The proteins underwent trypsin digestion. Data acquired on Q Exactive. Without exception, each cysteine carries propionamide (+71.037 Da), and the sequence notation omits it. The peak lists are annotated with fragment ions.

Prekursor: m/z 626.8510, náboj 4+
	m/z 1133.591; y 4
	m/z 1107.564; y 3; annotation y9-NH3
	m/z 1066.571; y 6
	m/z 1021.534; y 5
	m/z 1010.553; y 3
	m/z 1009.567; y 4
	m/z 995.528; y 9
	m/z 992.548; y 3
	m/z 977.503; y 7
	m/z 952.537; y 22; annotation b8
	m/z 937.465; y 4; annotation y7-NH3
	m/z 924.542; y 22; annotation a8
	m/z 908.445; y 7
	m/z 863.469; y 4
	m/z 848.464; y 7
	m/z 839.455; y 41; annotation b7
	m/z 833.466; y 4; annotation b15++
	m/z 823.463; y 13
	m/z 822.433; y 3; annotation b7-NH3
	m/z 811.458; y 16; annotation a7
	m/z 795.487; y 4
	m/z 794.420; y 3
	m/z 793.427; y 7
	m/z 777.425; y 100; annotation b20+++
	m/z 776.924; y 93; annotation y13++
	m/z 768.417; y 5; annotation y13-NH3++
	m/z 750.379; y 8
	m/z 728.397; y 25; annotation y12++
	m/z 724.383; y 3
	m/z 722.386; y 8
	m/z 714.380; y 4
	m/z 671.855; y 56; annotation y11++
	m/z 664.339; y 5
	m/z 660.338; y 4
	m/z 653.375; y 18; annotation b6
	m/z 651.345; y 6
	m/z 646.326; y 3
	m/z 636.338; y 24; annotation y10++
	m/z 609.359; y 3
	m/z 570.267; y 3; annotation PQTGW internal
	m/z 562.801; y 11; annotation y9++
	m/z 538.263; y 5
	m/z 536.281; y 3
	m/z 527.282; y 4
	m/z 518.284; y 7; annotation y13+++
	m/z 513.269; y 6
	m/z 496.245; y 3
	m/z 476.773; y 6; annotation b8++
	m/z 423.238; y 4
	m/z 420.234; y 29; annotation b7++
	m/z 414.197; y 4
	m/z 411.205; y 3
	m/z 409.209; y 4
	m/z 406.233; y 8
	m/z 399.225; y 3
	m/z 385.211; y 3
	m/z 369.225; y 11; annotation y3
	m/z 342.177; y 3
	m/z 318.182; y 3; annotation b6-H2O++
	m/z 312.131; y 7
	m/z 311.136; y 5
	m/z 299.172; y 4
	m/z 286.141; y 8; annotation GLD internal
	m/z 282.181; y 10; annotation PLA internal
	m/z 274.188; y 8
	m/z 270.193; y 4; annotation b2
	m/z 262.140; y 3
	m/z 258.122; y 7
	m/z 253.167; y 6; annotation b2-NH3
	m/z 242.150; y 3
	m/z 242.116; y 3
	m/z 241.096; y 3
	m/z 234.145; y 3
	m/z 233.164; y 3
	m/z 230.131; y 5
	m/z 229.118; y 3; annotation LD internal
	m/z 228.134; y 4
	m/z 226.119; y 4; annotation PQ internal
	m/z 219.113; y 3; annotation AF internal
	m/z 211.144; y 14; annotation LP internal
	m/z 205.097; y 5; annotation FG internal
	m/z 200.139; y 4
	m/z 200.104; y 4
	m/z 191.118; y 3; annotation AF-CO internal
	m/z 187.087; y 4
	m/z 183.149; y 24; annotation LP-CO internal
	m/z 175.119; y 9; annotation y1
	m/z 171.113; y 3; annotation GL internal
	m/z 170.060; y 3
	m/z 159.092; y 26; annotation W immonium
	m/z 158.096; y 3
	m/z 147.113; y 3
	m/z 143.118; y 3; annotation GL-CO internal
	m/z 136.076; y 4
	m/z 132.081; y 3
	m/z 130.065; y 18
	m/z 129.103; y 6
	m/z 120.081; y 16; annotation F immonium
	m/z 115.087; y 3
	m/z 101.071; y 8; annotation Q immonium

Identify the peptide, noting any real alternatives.
LRPQTGWLPLAFGLDWQRPPR
Certainty: almost certain, 99%
Not ruled out: n/a

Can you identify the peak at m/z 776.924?
Assignment for m/z 776.924: y13++, i.e. the last 13 residues (PLAFGLDWQRPPR), charge 2+.

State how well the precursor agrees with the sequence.
With a calculated m/z of 626.8473, the error comes to +5.9 ppm.